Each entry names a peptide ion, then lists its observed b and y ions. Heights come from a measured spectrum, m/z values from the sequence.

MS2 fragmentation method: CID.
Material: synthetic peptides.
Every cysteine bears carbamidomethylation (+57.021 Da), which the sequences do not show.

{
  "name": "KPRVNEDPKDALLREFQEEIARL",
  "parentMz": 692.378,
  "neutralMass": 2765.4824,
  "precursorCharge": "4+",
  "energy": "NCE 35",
  "mz_array": [199.127,226.155,241.166,242.142,280.484,288.203,298.187,301.187,359.240,362.709,382.256,420.222,429.738,455.249,472.324,481.325,503.272,506.288,532.796,544.978,567.793,568.309,587.992,590.309,595.367,601.367,645.844,681.701,682.370,702.386,722.715,724.410,724.715,730.409,758.928,765.729,794.446,795.752,803.424,839.437,851.960,858.468,879.137,916.007,936.490,964.534,1005.536,1019.047,1064.585,1083.569,1086.568,1134.579,1143.590,1148.090,1179.612,1193.124,1204.632,1250.649,1319.701,1403.764],
  "intensity_array": [1,3,1,1,1,1,1,1,1,1,1,2,1,1,2,1,1,1,1,1,1,1,1,1,1,4,5,1,1,8,1,4,4,4,7,2,19,9,1,100,67,1,1,10,1,9,1,1,1,1,1,1,1,1,1,1,1,1,1,1],
  "annotation": ["b5+++","b2","b4++","b6+++","b7+++","y2","b5++","y5++","y3","b6++","b3","b7++","y7++","b12+++","y4","b4","y8++","y12+++","b9++","b14+++","y9++","y14+++","b15+++","b10++","b5","y5","y10++","y17+++","b12++","y11++","b18+++","b6","y18+++","y6","y12++","b19+++","y13++","y20+++","b20+++","b7","y14++","y7","b22+++","y15++","b8","y16++","y8","b17++","b9","b18++","y18++","y9","y19++","b19++","b10","y20++","b20++","b11","y22++","y11"]
}

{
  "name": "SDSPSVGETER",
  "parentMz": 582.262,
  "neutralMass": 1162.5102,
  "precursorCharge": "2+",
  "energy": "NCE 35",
  "mz_array": [175.119,203.066,290.098,296.140,304.162,387.151,389.190,405.209,437.717,474.183,481.233,534.252,573.251,591.273,630.273,690.342,759.316,777.374,860.363,874.427,961.458,989.406,1076.485],
  "intensity_array": [2,5,7,1,2,1,1,10,59,3,60,5,100,56,2,9,4,8,1,30,8,2,1],
  "annotation": ["y1","b2","b3","y5++","y2","b4","y7++","y3","y8++","b5","y9++","y4","b6","y5","b7","y6","b8","y7","b9","y8","y9","b10","y10"]
}

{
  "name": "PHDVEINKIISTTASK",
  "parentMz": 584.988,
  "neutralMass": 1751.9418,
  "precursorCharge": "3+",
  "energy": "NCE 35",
  "mz_array": [225.111,234.145,235.119,254.142,305.182,346.174,350.146,354.200,403.196,406.230,410.742,449.214,467.243,474.790,507.277,523.785,531.811,578.257,580.327,588.353,594.309,623.843,652.875,674.367,691.341,702.409,707.393,724.891,759.922,760.409,803.925,805.384,820.477,828.452,933.479,948.572,1046.563,1062.615,1159.647,1403.810],
  "intensity_array": [2,3,20,2,2,2,5,1,4,4,5,5,7,5,9,45,15,13,1,1,37,2,7,2,14,16,75,6,100,100,5,16,36,24,16,3,1,1,1,1],
  "annotation": ["b4++","y2","b2","y5++","y3","b6++","b3","y7++","b7++","y4","y8++","b4","b8++","y9++","y5","b9++","y10++","b5","b10++","y11++","y6","b11++","y12++","b12++","b6","y13++","y7","b13++","y14++","b14++","b15++","b7","y8","y15++","b8","y9","b9","y10","b10","y13"]
}

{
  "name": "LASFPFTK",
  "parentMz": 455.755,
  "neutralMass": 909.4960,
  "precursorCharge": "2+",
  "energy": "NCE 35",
  "mz_array": [147.113,185.128,246.644,248.160,272.160,320.179,363.695,395.229,399.213,419.229,492.282,516.282,639.350,663.350,726.382,764.398,797.419],
  "intensity_array": [1,35,1,1,5,1,3,1,1,2,17,1,10,1,100,2,10],
  "annotation": ["y1","b2","y4++","y2","b3","y5++","y6++","y3","y7++","b4","y4","b5","y5","b6","y6","b7","y7"]
}

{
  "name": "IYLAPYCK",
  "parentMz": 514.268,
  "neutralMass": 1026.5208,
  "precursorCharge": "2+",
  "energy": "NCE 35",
  "mz_array": [147.113,277.155,284.133,307.143,319.652,376.194,390.239,457.726,461.276,470.207,558.329,567.260,638.297,721.392,751.381,881.423,914.444],
  "intensity_array": [1,50,1,1,1,3,27,2,22,1,1,50,48,1,100,3,5],
  "annotation": ["y1","b2","y4++","y2","y5++","y6++","b3","y7++","b4","y3","b5","y4","y5","b6","y6","b7","y7"]
}

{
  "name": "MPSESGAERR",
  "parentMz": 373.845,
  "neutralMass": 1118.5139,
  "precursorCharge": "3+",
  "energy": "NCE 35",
  "mz_array": [166.114,175.119,229.101,230.635,266.154,316.133,331.220,338.180,402.702,445.175,446.218,460.263,473.208,494.744,531.300,532.207,588.321,589.229,660.266,675.353,789.308],
  "intensity_array": [2,9,8,1,1,3,9,7,4,6,32,10,3,100,1,1,1,1,1,1,1],
  "annotation": ["y2++","y1","b2","y3++","y4++","b3","y2","y6++","y7++","b4","y8++","y3","b9++","y9++","y4","b5","y5","b6","b7","y6","b8"]
}

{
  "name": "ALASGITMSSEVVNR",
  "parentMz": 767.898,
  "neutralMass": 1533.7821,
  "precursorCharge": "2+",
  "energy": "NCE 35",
  "mz_array": [256.166,289.162,343.198,388.230,400.219,461.227,487.299,513.303,568.292,614.351,616.341,640.319,675.838,703.373,732.380,745.391,790.405,832.423,919.455,921.446,1022.494,1048.498,1135.578,1147.566,1192.599,1246.635,1279.631,1350.668,1360.678,1463.752],
  "intensity_array": [2,14,5,22,6,2,27,27,2,17,16,13,33,38,7,33,64,11,6,40,100,9,11,20,15,19,10,4,6,1],
  "annotation": ["b3","y2","b4","y3","b5","y8++","y4","b6","y10++","b7","y5","y12++","y13++","y6","y14++","b8","y7","b9","b10","y8","y9","b11","y10","b12","y11","b13","y12","y13","b14","y14"]
}

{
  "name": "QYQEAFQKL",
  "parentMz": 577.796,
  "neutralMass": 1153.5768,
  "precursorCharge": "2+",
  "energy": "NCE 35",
  "mz_array": [260.197,268.166,292.129,303.684,388.255,420.188,432.235,512.248,513.766,535.324,549.230,606.361,620.267,735.404,767.336,863.462,895.394,1023.489,1026.526],
  "intensity_array": [62,1,17,1,43,10,15,24,6,100,10,71,14,67,19,44,51,4,3],
  "annotation": ["y2","y4++","b2","y5++","y3","b3","y7++","b8++","y8++","y4","b4","y5","b5","y6","b6","y7","b7","b8","y8"]
}